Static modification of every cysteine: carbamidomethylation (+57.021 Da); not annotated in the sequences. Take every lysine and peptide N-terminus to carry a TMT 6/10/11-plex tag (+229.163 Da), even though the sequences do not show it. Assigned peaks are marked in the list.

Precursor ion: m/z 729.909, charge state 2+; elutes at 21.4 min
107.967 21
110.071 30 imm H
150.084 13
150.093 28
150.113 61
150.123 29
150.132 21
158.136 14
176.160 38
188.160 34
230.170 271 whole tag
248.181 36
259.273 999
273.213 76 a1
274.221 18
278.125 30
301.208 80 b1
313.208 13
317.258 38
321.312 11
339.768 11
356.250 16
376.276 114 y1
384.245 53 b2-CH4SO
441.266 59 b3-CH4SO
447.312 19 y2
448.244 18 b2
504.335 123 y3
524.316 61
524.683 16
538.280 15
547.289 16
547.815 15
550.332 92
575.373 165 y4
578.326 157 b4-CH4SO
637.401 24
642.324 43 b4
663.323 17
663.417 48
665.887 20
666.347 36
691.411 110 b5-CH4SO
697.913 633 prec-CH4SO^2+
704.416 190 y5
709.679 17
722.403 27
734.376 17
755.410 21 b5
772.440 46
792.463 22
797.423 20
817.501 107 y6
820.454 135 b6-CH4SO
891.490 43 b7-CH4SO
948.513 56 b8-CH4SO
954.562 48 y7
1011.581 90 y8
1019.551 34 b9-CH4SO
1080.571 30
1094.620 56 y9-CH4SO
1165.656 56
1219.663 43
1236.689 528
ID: AM(ox)GHIEAGAK
Certainty: confident, 99%
Calculated monoisotopic mass: 1457.8066 Da | Matched intensity: 51% | Bonds covered: 9 of 9 | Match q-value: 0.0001 | Protein: Glyceraldehyde-3-phosphate dehydrogenase 2 (gapB, O34425) | Location: 106-115 | Residues the ladder does not order: none

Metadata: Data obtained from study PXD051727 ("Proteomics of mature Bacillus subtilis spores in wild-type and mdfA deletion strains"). In terms of species, the sample is from Bacillus subtilis PY79. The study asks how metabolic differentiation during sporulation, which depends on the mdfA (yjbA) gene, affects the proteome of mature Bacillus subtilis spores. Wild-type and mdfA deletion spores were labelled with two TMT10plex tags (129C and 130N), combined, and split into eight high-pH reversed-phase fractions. Experimental condition: strain: PY79; material: mature spores; extract: high pH reversed-phase peptide fraction; fraction: 3. Peptides were produced with trypsin as the protease. The experiment used Orbitrap Fusion as its mass spectrometer.